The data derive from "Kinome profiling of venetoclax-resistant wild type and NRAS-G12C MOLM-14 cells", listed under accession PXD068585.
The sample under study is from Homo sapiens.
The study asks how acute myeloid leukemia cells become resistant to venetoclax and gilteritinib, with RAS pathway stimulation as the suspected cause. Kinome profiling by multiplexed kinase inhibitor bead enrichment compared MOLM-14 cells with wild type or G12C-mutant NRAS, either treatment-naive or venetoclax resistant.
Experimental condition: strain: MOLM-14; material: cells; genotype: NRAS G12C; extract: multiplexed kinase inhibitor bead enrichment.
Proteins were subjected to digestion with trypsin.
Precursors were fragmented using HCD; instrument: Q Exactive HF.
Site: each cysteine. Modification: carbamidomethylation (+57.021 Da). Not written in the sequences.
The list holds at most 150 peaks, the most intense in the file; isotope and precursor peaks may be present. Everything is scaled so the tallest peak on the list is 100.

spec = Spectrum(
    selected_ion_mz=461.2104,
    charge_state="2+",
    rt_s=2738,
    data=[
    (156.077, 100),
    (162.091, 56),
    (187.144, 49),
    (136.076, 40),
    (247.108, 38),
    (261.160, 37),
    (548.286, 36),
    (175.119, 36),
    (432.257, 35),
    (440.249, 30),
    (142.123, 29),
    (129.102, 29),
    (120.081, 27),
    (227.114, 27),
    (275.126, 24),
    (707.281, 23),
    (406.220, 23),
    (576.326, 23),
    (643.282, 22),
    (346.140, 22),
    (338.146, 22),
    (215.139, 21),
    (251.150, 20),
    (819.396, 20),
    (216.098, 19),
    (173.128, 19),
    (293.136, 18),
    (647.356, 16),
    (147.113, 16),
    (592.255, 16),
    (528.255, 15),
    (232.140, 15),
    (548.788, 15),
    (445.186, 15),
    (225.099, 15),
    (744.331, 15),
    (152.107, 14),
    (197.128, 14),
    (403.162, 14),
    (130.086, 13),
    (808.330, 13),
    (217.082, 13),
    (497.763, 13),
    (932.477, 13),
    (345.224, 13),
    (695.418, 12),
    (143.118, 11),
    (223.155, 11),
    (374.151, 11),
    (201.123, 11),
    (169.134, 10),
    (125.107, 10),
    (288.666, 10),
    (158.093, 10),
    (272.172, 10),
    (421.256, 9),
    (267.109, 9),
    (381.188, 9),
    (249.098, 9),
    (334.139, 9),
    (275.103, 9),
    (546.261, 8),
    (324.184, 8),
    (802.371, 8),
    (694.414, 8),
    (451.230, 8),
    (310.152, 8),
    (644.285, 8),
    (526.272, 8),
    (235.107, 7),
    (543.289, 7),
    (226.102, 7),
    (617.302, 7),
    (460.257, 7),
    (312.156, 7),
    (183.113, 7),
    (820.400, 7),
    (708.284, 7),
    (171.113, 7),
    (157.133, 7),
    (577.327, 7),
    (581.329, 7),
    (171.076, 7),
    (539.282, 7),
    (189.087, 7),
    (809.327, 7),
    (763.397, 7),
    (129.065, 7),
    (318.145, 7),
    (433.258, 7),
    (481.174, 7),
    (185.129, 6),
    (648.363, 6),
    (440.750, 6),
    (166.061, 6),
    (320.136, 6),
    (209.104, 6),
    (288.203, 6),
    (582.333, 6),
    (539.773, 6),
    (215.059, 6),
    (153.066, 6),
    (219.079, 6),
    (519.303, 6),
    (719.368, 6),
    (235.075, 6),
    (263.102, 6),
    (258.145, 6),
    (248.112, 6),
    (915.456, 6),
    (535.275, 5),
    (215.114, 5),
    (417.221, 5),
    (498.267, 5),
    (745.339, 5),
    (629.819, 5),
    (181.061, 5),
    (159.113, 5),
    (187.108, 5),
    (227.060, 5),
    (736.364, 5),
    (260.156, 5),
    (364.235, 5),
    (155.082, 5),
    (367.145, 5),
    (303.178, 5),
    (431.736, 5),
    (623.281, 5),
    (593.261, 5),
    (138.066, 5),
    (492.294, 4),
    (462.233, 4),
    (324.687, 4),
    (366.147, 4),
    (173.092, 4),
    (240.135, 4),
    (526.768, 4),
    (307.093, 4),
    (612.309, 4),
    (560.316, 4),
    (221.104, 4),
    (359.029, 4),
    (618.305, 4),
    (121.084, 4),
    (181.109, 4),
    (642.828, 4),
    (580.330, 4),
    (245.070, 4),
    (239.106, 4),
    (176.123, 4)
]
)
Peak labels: y1 +H at 156.077, y2 +A at 227.114, y3 +M[Oxidation] at 374.151, y4 +A at 445.186, y5 +F at 592.255, y6 +D at 707.281, y7 +T at 808.330, b2 +LT at 215.139, y1-H2O at 138.066, y2-H2O at 209.104, y3-CH4SO at 310.152, y4-CH4SO at 381.188, y5-CH4SO at 528.255, y6-CH4SO at 643.282, y7-CH4SO at 744.331, b2-H2O at 197.128, b3-H2O at 312.156, a2 at 187.144, internal DFA at 334.139, internal FAM[Oxidation] at 366.147, internal DFAM[Oxidation] at 481.174, imm F at 120.081, imm F 13C at 121.084, y5 13C at 593.261, y6-CH4SO 13C at 644.285, y6 13C at 708.284, y7-CH4SO 13C at 745.339, y7 13C at 809.327
Peptide call: LTDFAM[Oxidation]AH
Estimated confidence: near certain
Modified residues: oxidation on M6
Molecular formula: C40H60N10O13S
Precursor error: +0.0 ppm
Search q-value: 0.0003
Protein match: Interleukin-1 receptor-associated kinase 3 (IRAK3, Q9Y616)
Location: 309-316
Protein's organism: Homo sapiens
Residues the ladder does not order: none